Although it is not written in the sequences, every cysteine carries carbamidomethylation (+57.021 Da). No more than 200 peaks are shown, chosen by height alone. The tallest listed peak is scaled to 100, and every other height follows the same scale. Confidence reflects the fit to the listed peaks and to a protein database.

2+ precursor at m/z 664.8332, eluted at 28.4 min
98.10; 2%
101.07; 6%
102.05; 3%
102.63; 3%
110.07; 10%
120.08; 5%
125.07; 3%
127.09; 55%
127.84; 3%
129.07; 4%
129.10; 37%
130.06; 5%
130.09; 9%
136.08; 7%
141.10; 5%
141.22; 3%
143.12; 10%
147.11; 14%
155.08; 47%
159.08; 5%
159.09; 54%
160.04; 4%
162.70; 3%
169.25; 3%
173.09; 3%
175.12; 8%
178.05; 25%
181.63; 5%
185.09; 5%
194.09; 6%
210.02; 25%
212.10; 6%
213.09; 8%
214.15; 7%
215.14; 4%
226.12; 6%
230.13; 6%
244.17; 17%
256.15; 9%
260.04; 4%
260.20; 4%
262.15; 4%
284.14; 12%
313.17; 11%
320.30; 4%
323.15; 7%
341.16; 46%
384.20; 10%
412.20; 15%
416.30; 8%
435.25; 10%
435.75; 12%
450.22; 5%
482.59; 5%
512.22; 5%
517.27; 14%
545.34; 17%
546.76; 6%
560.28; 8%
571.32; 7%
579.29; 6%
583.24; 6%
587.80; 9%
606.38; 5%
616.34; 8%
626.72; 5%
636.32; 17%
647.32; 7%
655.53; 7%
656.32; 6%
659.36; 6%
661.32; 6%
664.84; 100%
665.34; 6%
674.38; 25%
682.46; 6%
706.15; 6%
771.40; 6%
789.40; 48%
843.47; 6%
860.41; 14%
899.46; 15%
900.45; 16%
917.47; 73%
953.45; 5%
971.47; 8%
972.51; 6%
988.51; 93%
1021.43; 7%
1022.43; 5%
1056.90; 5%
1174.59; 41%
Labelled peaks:
101.07  immonium Q
102.05  immonium E
127.09  a2
129.10  y1-H2O
130.09  y1-NH3
147.11  y1
155.08  b2
159.09  immonium W
256.15  int(PW-CO)
260.20  y2
284.14  int(PW)
313.17  a3
323.15  b3-H2O
341.16  b3
384.20  a4
412.20  b4
416.30  y3
545.34  y4
579.29  y9-NH3++
587.80  y9++
636.32  y10++
656.32  p-NH3++
674.38  y5
771.40  y6-H2O
789.40  y6
899.46  y7-H2O
900.45  y7-NH3
917.47  y7
971.47  y8-NH3
988.51  y8
1174.59  y9
Best hit: GPWAQDEERLK, probability 0.99
Matched intensity: 59%; Backbone bonds with an ion: 10 of 10; Precursor neutral mass: 1327.652 Da; Order taken from the database: none

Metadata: The biological material was derived from Mus musculus. Sample details: material: keratinocytes; genotype: Cre-inducible TurboID-MAP3K1 transgenic. Proteins were subjected to digestion with trypsin. Tandem mass spectra were obtained on Orbitrap Eclipse by means of HCD fragmentation.